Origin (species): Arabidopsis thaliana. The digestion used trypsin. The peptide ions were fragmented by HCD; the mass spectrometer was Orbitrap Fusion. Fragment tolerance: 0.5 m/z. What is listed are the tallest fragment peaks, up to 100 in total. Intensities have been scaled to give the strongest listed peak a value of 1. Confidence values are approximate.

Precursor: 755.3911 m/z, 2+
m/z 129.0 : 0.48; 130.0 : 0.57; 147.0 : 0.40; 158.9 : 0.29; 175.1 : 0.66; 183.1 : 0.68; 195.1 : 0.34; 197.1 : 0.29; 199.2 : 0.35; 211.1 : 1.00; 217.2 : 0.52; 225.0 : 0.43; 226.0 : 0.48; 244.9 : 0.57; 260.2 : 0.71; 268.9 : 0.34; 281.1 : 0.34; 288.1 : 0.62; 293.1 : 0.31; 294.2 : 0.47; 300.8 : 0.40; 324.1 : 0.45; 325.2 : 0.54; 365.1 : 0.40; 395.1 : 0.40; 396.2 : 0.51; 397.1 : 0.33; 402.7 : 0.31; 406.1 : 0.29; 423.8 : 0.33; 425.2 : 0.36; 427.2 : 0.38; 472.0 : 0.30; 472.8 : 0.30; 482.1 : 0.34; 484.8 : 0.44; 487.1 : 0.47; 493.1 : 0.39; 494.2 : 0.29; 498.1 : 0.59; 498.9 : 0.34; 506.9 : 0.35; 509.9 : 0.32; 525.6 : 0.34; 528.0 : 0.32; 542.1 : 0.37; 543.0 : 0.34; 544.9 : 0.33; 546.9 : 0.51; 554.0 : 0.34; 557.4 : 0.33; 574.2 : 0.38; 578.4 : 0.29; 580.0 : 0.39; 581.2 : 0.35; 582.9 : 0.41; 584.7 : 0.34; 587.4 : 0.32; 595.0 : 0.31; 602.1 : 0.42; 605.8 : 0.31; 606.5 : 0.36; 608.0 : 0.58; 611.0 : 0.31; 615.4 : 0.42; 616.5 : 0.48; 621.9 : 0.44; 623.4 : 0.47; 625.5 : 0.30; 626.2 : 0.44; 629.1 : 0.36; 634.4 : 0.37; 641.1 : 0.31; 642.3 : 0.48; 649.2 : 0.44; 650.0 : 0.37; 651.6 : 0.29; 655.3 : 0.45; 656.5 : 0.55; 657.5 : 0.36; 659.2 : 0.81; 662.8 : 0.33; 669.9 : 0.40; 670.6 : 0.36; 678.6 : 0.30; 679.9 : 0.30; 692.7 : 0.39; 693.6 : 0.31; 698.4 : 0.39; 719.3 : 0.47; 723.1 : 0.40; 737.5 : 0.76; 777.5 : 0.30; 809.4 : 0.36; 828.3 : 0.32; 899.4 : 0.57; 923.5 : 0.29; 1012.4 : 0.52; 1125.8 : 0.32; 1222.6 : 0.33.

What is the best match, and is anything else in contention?
#1 TWPLIAADGGYAFK (prob. 0.99)

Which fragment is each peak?
y1 = 147.0 | imm W = 158.9 | a2 = 260.2 | b2 = 288.1 | y2 = 294.2 | y3 = 365.1 | y8-H2O++ or y8-NH3++ = 406.1 | y6 = 642.3 | y8 = 828.3 | y9 = 899.4 | y10 = 1012.4 | y12 = 1222.6

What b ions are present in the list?
b2.

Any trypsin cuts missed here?
There are none.

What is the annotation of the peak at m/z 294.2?
m/z 294.2 represents y2, namely the last 2 residues (FK), charge 1+.

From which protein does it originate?
Maltose/maltodextrin-binding periplasmic protein (malE, P0AEX9, Escherichia coli), residues 183 to 196.